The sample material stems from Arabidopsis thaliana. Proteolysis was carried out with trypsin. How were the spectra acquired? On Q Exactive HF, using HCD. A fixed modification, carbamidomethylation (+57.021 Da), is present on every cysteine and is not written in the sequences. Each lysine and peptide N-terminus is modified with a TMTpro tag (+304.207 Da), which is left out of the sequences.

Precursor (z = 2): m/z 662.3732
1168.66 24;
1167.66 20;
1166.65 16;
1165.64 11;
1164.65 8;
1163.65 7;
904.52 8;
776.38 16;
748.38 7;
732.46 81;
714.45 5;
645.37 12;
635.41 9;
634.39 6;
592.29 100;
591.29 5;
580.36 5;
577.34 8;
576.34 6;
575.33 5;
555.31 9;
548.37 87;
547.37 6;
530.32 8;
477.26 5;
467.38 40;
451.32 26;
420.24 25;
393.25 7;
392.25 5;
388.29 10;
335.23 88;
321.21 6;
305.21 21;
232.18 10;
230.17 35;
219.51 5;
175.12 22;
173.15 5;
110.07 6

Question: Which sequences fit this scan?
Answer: DGDPSPK (99%)

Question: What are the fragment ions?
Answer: 451.32 -> y1 | 548.37 -> y2 | 635.41 -> y3 | 732.46 -> y4 | 420.24 -> b1 | 477.26 -> b2 | 592.29 -> b3 | 776.38 -> b5 | 714.45 -> y4-H2O | 392.25 -> a1 | 748.38 -> a5 | 305.21 -> cleaved tag

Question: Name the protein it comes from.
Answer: At5g12410 (At5g12410, Q94CK1), residues 238 to 244; it is shared, with other genes numbering 1.

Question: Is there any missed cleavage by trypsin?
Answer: None were missed.